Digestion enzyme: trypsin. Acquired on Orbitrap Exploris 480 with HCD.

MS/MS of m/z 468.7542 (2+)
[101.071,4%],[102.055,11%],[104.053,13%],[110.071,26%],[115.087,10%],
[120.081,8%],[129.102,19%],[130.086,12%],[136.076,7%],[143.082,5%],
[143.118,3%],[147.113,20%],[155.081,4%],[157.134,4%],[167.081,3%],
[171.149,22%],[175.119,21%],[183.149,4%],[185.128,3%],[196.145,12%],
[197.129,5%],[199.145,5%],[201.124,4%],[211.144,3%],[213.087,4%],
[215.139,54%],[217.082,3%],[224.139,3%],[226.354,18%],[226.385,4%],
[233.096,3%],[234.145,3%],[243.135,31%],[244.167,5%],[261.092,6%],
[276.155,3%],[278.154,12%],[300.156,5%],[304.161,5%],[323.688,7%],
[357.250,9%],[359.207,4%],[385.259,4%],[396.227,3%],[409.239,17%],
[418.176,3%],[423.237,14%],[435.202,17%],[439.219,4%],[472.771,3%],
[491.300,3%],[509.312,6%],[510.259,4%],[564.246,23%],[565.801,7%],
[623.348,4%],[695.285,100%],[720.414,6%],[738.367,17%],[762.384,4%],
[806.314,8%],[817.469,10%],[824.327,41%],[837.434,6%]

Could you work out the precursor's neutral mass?
935.494 Da, obtained as 2 × (m/z − 1.00728).

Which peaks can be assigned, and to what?
147.113 y1; 276.155 y2; 439.219 y3; 510.259 y4; 623.348 y5; 738.367 y6; 837.434 y7; 199.145 b2; 129.102 y1-H2O; 130.086 y1-NH3; 409.239 b4-H2O; 171.149 a2; 102.055 immonium E; 136.076 immonium Y

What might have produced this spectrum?
* VVDLAYEK, probability 99%
Apparently also in the isolation window: LEMEMER (2+), giving 175.119 y1; 243.135 b2; 304.161 y2; 435.202 y3; 564.246 y4; 695.285 y5; 824.327 y6